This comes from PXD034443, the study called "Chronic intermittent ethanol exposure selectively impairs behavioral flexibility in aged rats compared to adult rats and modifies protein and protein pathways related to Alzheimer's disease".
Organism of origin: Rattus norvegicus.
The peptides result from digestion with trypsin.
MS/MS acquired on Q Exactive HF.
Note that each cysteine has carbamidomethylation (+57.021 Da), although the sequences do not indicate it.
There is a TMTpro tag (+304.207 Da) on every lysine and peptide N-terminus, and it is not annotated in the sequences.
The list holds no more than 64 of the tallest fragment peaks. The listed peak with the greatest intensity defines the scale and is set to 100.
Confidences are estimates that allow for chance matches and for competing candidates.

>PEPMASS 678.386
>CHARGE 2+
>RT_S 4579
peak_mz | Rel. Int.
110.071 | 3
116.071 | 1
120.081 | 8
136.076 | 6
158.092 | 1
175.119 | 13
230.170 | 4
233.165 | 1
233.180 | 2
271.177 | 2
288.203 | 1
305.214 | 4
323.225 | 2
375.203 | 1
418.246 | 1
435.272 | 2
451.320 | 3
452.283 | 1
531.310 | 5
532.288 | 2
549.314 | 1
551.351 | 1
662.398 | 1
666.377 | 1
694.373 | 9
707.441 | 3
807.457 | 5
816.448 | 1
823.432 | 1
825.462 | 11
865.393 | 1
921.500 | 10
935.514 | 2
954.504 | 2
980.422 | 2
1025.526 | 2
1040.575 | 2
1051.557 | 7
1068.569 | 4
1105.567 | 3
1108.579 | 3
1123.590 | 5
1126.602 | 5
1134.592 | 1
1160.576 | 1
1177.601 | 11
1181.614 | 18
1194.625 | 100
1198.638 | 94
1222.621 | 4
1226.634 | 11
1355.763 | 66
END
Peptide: PEYLNFIR (near certain, 99%)
Modifications: only the fixed ones
Elemental formula: C58[13C]7H99N13[15N]2O16
Calculated mass: 1354.7570 Da
Cleavages seen: 7 of 7
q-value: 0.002
Measured neutral mass: 1354.757 Da
Cleavage: one end was not made by the enzyme
Order taken from the database: none
Labelled peaks: 175.12 (y1); 288.20 (y2); 435.27 (y3); 549.31 (y4); 662.40 (y5); 825.46 (y6); 954.50 (y7); 531.31 (b2); 694.37 (b3); 807.46 (b4); 921.50 (b5); 1068.57 (b6); 158.09 (y1-NH3); 271.18 (y2-NH3); 418.25 (y3-NH3); 532.29 (y4-NH3); 666.38 (a3); 1040.58 (a6); 1355.76 (prec); 375.20 (internal LNF); 120.08 (Imm-F); 136.08 (Imm-Y); 305.21 (cleaved tag)